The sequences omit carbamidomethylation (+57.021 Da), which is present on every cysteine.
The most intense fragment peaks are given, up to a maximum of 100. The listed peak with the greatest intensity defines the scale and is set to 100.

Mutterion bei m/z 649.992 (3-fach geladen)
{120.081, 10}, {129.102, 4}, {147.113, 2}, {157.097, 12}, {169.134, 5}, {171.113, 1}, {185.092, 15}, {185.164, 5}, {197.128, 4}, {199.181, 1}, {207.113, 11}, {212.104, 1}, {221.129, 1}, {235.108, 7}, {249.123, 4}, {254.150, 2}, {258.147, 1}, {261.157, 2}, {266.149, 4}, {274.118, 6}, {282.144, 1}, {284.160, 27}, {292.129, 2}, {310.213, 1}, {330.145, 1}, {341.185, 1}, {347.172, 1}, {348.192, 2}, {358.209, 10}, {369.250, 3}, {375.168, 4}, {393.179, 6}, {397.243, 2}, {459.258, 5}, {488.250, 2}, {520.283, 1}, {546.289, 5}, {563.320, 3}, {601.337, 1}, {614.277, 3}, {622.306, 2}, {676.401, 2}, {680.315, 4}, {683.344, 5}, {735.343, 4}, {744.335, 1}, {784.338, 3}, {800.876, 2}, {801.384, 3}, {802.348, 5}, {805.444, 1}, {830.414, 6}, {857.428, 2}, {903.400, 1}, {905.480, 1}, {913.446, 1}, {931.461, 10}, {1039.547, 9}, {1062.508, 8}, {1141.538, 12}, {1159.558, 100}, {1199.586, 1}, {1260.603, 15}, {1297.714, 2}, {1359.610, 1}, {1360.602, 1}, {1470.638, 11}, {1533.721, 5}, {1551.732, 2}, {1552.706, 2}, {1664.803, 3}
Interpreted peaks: y1 at 147.113; y2 at 261.157; y3 at 358.209; y4 at 459.258; y5 at 546.289; y6 at 683.344; y7 at 830.414; y8 at 931.461; y9 at 1062.508; y10 at 1159.558; y11 at 1260.603; y14 at 1551.732; y15 at 1664.803; b2 at 185.092; b3 at 284.160; b4 at 397.243; y1-H2O at 129.102; y3-NH3 at 341.185; y4-H2O++ at 221.129; y8-H2O at 913.446; y10-H2O at 1141.538; y14-H2O at 1533.721; b3-H2O at 266.149; a2 at 157.097; a4 at 369.250; int PV-CO at 169.134; int IG at 171.113; int PV at 197.128; int SF-CO at 207.113; int PN at 212.104; int SF at 235.108; int FT at 249.123; int IGS at 258.147; int GSF-H2O at 274.118; int GSF at 292.129; int PVI at 310.213; int GSFT at 393.179; int PVIGSF at 601.337; int PMTFH at 614.277; imm. F at 120.081
Likeliest peptide: SPVIGSFTPMTFHSTPNK
How sure: very high, 99%
Mods: none | Chemical formula: C88H134N22O26S | Explained intensity: 80% | Cleavages seen: 14 of 17 | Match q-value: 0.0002 | Observed mass: 1946.954 Da

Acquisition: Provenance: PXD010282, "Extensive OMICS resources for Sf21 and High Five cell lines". Species in the dataset: Spodoptera frugiperda and Trichoplusia ni. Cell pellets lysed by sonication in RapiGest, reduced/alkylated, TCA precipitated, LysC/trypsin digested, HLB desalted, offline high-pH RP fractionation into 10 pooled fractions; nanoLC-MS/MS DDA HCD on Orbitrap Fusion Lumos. The proteins were cleaved with trypsin. The peak lists were processed by MaxQuant, which moves fragments of known charge to their 1+ m/z.